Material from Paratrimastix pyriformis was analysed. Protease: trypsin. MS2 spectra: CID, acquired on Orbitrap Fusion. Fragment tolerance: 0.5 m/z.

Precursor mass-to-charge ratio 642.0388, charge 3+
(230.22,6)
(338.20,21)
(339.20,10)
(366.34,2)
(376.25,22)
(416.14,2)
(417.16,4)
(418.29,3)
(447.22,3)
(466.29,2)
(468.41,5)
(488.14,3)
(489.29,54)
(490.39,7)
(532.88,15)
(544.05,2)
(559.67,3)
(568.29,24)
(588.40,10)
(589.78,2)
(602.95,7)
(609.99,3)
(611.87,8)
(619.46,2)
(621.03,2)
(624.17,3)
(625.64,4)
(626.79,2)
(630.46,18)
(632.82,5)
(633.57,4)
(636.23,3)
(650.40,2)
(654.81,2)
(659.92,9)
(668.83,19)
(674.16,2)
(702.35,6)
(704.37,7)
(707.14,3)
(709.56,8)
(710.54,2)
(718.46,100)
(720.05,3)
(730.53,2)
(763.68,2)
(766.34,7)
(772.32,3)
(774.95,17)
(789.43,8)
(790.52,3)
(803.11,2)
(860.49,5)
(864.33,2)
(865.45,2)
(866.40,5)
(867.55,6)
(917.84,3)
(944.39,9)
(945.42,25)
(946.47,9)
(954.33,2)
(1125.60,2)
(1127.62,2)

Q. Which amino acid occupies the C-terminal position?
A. Residue: lysine (K).

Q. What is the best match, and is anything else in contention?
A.
* (tmt)-VHALGNNEASNVIK(tmt), probability 99%

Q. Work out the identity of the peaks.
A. 376.25: y1 | 466.29: b2 | 468.41: b7 2+ | 489.29: y2 | 490.39: y2 iso1 | 532.88: b8 2+ or y13 3+ | 568.29: b9 2+ | 588.40: y3 | 611.87: b10 2+ | 650.40: b4 | 659.92: b11-H2O 2+ | 668.83: b11 2+ | 702.35: y4 | 709.56: b12-H2O 2+ | 718.46: b12 2+ | 774.95: b13 2+ | 789.43: y5 | 790.52: y5 iso1 | 860.49: y6